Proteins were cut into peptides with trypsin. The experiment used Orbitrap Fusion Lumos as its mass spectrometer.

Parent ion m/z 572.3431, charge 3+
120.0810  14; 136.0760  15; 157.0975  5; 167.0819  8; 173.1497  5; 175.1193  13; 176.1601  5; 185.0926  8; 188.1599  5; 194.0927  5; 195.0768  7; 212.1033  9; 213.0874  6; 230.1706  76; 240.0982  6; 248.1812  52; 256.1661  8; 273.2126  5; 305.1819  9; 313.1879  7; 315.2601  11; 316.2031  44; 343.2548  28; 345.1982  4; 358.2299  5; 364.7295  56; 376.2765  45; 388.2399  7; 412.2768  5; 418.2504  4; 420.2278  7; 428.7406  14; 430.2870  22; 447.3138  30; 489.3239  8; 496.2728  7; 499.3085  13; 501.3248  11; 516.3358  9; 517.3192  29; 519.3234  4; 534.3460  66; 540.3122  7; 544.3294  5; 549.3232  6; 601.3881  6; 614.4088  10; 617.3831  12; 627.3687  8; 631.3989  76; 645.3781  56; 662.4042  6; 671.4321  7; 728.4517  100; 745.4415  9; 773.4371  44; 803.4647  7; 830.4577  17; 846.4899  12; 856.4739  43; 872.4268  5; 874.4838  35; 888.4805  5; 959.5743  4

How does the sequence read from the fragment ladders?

Precursor m/z 572.3431, charge 3+, neutral mass 1714.007 Da.

Series: y; read from: C-terminus; start: water plus a proton (19.018):
y1 376.2765: +357.2587 = K(+229.16)
y2 447.3138: +71.0373 = A
y3 534.3460: +87.0322 = S
y4 631.3989: +97.0529 = P
y5 728.4517: +97.0528 = P
What is left from the last y ion to MH+: 986.56 = residues not identified by this step

b ladder, read from the N-terminal end, beginning with a proton (1.007):
b1 343.2548: +342.2475 = L/I with the terminal +229.16
b2 430.2870: +87.0322 = S
b3 517.3192: +87.0322 = S
b4 645.3781: +128.0589 = Q
b5 773.4371: +128.0590 = Q
b6 874.4838: +101.0467 = T

Across the two ladders, b 874.4838 to the complement of y 728.4517: 113.09 = L/I

Spectrum assigned to (tmt)-ISSQQTIPPSAK(tmt) (calc. 1714.003 Da). The mass differences alone cannot distinguish L from I.

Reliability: 99%
Peak annotations:
- 157.10: internal PS-CO
- 167.08: internal PS-H2O
- 185.09: internal PS
- 230.17: tag ion
- 315.26: a1
- 316.20: y4²⁺
- 343.25: b1
- 364.73: y5²⁺
- 376.28: y1
- 412.28: b2-H2O
- 430.29: b2
- 447.31: y2
- 489.32: a3
- 499.31: b3-H2O
- 516.34: y3-H2O
- 517.32: b3
- 534.35: y3
- 617.38: a4
- 627.37: b4-H2O
- 631.40: y4
- 645.38: b4
- 728.45: y5
- 745.44: a5
- 773.44: b5
- 846.49: a6
- 856.47: b6-H2O
- 874.48: b6